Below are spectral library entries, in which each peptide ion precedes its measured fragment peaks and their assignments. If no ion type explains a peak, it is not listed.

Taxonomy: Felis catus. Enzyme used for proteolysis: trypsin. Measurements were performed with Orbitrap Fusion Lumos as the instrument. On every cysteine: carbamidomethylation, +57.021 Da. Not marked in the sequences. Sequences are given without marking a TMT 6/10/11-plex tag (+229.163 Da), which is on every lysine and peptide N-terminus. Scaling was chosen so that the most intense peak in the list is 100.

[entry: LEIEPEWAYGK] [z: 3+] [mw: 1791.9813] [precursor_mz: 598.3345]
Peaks
(102.055 5) = imm(E)
(136.075 31) = imm(Y)
(159.091 90) = imm(W)
(199.107 11) = EP-CO internal
(227.102 20) = EP internal
(230.128 4) = WA-CO internal
(230.170 24) = tag ion
(258.123 4) = WA internal
(315.258 4) = a1+
(343.253 11) = b1+
(376.275 25) = y1+
(413.180 6) = PEW internal
(433.296 89) = y2+
(472.296 28) = b2+
(557.384 6) = a3+
(585.379 22) = b3+
(596.359 84) = y3+
(667.395 46) = y4+
(686.428 11) = a4+
(696.414 5) = b4-H2O+
(714.421 92) = b4+
(811.472 6) = b5+
(853.474 10) = y5+
(912.519 19) = a6+
(940.514 100) = b6+
(1098.606 6) = a7+
(1126.596 5) = b7+
(1197.637 5) = b8+
Probability correct: 99%

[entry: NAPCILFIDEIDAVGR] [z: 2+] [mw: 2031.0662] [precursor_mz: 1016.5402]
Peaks
(120.080 39) = imm(F)
(175.118 23) = y1+
(230.170 100) = tag ion
(344.213 52) = b1+
(387.254 36) = a2+
(402.245 58) = y4+
(415.250 45) = b2+
(672.331 16) = b4+
(757.419 15) = a5+
(759.398 31) = y7+
(785.416 15) = b5+
(898.497 27) = b6+
(987.510 14) = y9+
(1008.029 15) = precursor-NH3++
(1045.575 13) = b7+
(1134.576 15) = y10+
(1247.664 13) = y11+
(1273.674 14) = b9+
(1617.831 29) = y14+
Probability correct: 99%

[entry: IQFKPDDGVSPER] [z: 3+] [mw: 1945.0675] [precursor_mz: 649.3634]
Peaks
(175.118 48) = y1+
(230.169 100) = tag ion
(315.258 13) = a1+
(343.252 21) = b1+
(384.185 17) = y3-NH3+
(471.309 15) = b2+
(488.320 26) = b4++
(594.359 47) = b6++
(643.358 8) = precursor-H2O+++
(644.331 60) = y6+
(651.872 57) = b7++
(664.848 12) = y10++
(680.384 25) = b8++
(729.917 20) = b9++
(759.356 33) = y7+
(764.425 24) = b10-H2O++
(773.429 22) = b10++
(793.897 16) = y12-NH3++
(802.411 27) = y12++
(886.473 30) = b12++
(971.433 43) = y9+
Probability correct: 99%

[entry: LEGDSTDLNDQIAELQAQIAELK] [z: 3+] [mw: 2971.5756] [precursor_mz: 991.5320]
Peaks
(101.071 8) = imm(Q)
(185.128 7) = IA internal
(200.102 10) = QA internal
(201.086 12) = AE internal
(230.075 5) = ND internal
(230.169 14) = tag ion
(242.149 16) = QI internal
(244.093 7) = DQ internal
(296.159 7) = IAE-H2O internal
(313.186 10) = QIA internal
(314.170 12) = IAE internal
(328.160 8) = QAQ internal
(343.161 11) = DLN internal
(358.135 15) = NDQ internal
(376.275 51) = y1+
(442.227 6) = QIAE internal
(471.217 6) = LNDQ internal
(472.294 8) = b2+
(489.359 38) = y2+
(600.392 5) = y3-H2O+
(618.402 33) = y3+
(644.343 30) = b4+
(689.438 89) = y4+
(731.374 16) = b5+
(802.522 40) = y5+
(814.413 5) = b6-H2O+
(832.423 25) = b6+
(913.552 12) = y6-NH3+
(929.439 6) = b7-H2O+
(930.581 24) = y6+
(947.449 100) = b7+
(1001.616 34) = y7+
(1060.534 57) = b8+
(1112.652 5) = y8-NH3+
(1129.675 24) = y8+
(1174.573 24) = b9+
(1242.759 13) = y9+
(1271.595 7) = b10-H2O+
(1289.600 34) = b10+
(1371.799 7) = y10+
(1417.659 32) = b11+
(1442.837 11) = y11+
(1530.742 8) = b12+
(1730.817 6) = b14+
Probability correct: 99%

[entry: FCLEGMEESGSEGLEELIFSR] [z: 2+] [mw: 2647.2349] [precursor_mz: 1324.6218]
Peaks
(112.087 5) = imm(R-NH3)
(120.080 5) = imm(F)
(158.092 7) = y1-NH3+
(175.118 24) = y1+
(230.169 100) = tag ion
(243.133 7) = LE internal
(245.124 8) = y2-NH3+
(259.092 10) = EE internal
(262.150 11) = y2+
(300.155 4) = LEG internal
(349.243 28) = a1+
(377.238 53) = b1+
(392.192 10) = y3-NH3+
(409.218 18) = y3+
(429.198 5) = EGLE internal
(509.273 27) = a2+
(522.302 11) = y4+
(537.268 69) = b2+
(622.357 28) = a3+
(635.386 32) = y5+
(650.352 36) = b3+
(751.400 23) = a4+
(764.428 25) = y6+
(779.394 63) = b4+
(836.415 43) = b5+
(893.469 10) = y7+
(939.459 13) = a6+
(967.454 30) = b6+
(1063.574 28) = y9+
(1068.502 5) = a7+
(1096.496 25) = b7+
(1197.546 5) = a8+
(1225.539 21) = b8+
(1226.540 27) = b8+ isotope
(1312.570 7) = b9+
(1316.117 46) = precursor-NH3++
(1336.670 10) = y12+
(1423.702 12) = y13+
(1424.701 13) = y13+ isotope
(1456.632 5) = b11+
(1552.733 7) = y14+
(1553.748 12) = y14+ isotope
(1585.661 5) = b12+
(1586.675 6) = b12+ isotope
(1869.843 8) = y17+
(1870.853 18) = y17+ isotope
Probability correct: 99%

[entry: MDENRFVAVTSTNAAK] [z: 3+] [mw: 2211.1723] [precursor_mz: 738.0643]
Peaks
(120.080 52) = imm(F)
(230.169 100) = tag ion
(361.209 21) = b1+
(376.274 72) = y1+
(438.213 39) = b5++
(447.311 75) = y2+
(476.236 53) = b2+
(518.347 47) = y3+
(552.770 21) = b7-NH3++
(561.284 16) = b7++
(577.287 14) = a3+
(596.799 23) = b8++
(605.276 22) = b3+
(632.391 37) = y4+
(646.335 35) = b9++
(687.852 13) = b10-H2O++
(696.857 16) = b10++
(732.062 21) = precursor-H2O+++
(732.389 87) = precursor-NH3+++
(733.435 30) = y5+
(740.375 31) = b11++
(790.901 15) = b12++
(804.452 50) = y13++
(820.468 60) = y6+
(847.920 45) = b13++
(858.390 31) = b5-NH3+
(868.973 50) = y14++
(883.439 45) = b14++
(918.952 17) = b15++
(921.513 53) = y7+
(926.493 19) = y15++
(1005.460 42) = b6-NH3+
(1104.516 17) = b7-NH3+
(1175.569 29) = b8-NH3+
(1337.753 18) = y11+
Probability correct: 99%